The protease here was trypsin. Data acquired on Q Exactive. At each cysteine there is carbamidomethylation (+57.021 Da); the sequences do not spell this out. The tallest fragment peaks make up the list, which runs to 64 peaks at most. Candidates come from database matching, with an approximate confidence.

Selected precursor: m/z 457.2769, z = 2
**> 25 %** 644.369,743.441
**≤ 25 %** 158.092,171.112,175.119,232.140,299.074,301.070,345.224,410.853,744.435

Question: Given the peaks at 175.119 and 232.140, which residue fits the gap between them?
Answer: Observed difference: 57.021. Matching residue: glycine (G). Residue mass: 57.021.

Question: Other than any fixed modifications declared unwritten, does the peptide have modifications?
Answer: No.

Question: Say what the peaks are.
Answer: 175.119 y_1 +R, 232.140 y_2 +G, 345.224 y_3 +L, 644.369 y_6 +GEI, 743.441 y_7 +V, 171.112 b_2 +GL, 158.092 y_1-NH3

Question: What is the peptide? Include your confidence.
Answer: GLVGEILGR (confidence 0.99)

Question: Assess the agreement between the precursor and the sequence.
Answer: Against the calculated m/z of 457.2769, the error is 0.0 ppm.

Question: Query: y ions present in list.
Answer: y1, y2, y3, y6 and y7.

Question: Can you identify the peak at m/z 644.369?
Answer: The identity of the m/z 644.369 peak is y_6: the last 6 residues (GEILGR), charge 1+.